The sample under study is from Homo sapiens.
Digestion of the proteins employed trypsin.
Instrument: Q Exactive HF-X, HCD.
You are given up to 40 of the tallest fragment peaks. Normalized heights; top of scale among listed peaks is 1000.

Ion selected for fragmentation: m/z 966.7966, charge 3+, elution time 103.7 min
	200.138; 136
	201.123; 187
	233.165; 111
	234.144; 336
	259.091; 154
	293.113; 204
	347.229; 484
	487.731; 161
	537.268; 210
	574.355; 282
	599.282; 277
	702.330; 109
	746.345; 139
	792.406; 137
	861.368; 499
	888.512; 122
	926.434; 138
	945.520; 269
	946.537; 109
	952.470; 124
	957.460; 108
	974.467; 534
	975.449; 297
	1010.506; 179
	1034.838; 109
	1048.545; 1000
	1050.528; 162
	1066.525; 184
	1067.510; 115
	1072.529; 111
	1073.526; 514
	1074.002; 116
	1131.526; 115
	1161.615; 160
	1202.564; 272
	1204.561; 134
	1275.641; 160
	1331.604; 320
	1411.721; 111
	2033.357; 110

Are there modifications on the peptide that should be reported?
No, there is none to report.

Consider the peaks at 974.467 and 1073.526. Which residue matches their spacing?
Subtraction gives 99.059, which matches the residue mass of valine (V) (99.068).

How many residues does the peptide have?
Residue count: 26.

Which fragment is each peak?
234.144 y2 +SK; 347.229 y3 +L; 574.355 y5 +NI; 888.512 y8 +SQV; 945.520 y9 +G; 1048.545 y10 +C; 1161.615 y11 +I; 599.282 b6; 746.345 b7 +F; 861.368 b8 +D; 974.467 b9 +L; 487.731 b9²⁺; 1073.526 b10 +V; 537.268 b10²⁺; 1202.564 b11 +E; 1331.604 b12 +E; 1010.506 y18-H2O²⁺; 201.123 int TV; 259.091 int EE; 293.113 int EY

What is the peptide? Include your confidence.
HSSSTVFDLVEEYENICGSQVNILSK, secure

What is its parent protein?
Nuclear pore complex protein Nup107 (NUP107, P57740), residues 165 to 190.

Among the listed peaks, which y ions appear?
y2, y3, y5, y8, y9, y10 and y11.

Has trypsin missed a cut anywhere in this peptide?
None were missed.